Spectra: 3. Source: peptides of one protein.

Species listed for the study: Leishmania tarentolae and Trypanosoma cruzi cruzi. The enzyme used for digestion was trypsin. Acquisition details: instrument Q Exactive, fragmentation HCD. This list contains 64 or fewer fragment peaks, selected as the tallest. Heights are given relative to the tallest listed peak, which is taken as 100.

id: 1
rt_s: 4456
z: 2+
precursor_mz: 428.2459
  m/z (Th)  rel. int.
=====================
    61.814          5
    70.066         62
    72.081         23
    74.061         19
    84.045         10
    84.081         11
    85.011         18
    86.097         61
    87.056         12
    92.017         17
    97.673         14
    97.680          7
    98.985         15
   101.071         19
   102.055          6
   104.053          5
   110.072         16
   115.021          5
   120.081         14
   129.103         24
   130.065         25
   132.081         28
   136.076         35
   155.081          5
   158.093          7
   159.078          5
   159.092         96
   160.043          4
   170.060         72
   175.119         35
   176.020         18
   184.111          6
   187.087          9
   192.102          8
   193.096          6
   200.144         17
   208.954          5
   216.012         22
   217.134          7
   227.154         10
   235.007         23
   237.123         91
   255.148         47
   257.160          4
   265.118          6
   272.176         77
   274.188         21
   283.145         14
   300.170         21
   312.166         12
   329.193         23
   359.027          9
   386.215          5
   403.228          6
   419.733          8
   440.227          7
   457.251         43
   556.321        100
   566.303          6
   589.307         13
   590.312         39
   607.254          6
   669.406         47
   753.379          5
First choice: WLVQGPR [very strong, 99%]
Fragment ions:
- 70.066: imm(P)
- 72.081: imm(V)
- 84.045: imm(Q-NH3)
- 86.097: imm(L/I)
- 101.071: imm(Q)
- 155.081: GP internal
- 158.093: y1-NH3
- 159.092: imm(W)
- 175.119: y1
- 255.148: y2-NH3
- 272.176: y2
- 300.170: b2
- 312.166: y3-NH3
- 329.193: y3
- 419.733: precursor-NH3++
- 440.227: y4-NH3
- 457.251: y4
- 556.321: y5
- 566.303: b5-H2O
- 669.406: y6

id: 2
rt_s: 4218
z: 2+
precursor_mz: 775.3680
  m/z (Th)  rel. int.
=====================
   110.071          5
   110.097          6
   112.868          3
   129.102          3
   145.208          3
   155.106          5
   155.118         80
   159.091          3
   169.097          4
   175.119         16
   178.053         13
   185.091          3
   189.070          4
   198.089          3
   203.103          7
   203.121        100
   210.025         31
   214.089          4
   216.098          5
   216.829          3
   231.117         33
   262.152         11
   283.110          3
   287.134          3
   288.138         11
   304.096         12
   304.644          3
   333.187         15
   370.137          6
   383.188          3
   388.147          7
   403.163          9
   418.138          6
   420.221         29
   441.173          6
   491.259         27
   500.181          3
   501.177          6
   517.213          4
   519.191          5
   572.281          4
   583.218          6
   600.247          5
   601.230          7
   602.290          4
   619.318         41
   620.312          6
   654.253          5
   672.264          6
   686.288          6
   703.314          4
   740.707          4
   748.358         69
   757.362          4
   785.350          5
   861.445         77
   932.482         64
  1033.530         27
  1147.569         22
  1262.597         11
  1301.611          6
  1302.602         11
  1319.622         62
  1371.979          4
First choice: VMGDNTALEQASASR [very strong, 99%]
Fragment ions:
- 175.119: y1
- 189.070: MG internal
- 198.089: NT-H2O internal
- 203.121: a2
- 216.098: NT internal
- 231.117: b2
- 262.152: y2
- 287.134: NTA internal
- 288.138: b3
- 304.096: MGD internal
- 333.187: y3
- 388.147: GDNT internal
- 403.163: b4
- 418.138: MGDN internal
- 420.221: y4
- 491.259: y5
- 500.181: b5-NH3
- 517.213: b5
- 600.247: b6-H2O
- 601.230: b6-NH3
- 602.290: y6-NH3
- 619.318: y6
- 672.264: b7-NH3
- 748.358: y7
- 785.350: b8-NH3
- 861.445: y8
- 932.482: y9
- 1033.530: y10
- 1147.569: y11
- 1262.597: y12
- 1301.611: y13-H2O
- 1302.602: y13-NH3
- 1319.622: y13

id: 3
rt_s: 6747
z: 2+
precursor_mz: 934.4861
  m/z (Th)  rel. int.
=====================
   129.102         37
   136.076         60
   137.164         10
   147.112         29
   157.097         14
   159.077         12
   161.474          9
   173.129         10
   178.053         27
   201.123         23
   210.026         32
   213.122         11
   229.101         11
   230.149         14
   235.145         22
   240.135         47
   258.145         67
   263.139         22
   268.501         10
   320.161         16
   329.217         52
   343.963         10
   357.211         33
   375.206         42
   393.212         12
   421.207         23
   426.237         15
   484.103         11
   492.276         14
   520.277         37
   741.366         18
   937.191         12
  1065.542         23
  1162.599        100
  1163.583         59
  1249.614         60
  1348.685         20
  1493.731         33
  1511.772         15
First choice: VTGVYVSPPQVC(+57.02)YLSAK [very strong, 99%]
Fragment ions:
- 129.102: y1-H2O
- 136.076: imm(Y)
- 147.112: y1
- 157.097: GV internal
- 159.077: TG internal
- 173.129: a2
- 201.123: b2
- 230.149: a3
- 235.145: VY-CO internal
- 240.135: b3-H2O
- 258.145: b3
- 263.139: VY internal
- 320.161: GVY internal
- 329.217: a4
- 357.211: b4
- 421.207: TGVY internal
- 520.277: b5
- 741.366: y6
- 1065.542: y9
- 1162.599: y10
- 1249.614: y11
- 1348.685: y12
- 1493.731: y13-H2O
- 1511.772: y13

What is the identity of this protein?
Major vault protein-like protein (LtaPh_2102200, A0A640KGN1, Leishmania tarentolae).

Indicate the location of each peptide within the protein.
VTGVYVSPPQVCYLSAK (189-205), WLVQGPR (381-387), VMGDNTALEQASASR (799-813).

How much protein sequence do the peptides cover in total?
The protein has 958 residues and they cover 39 of them (4%).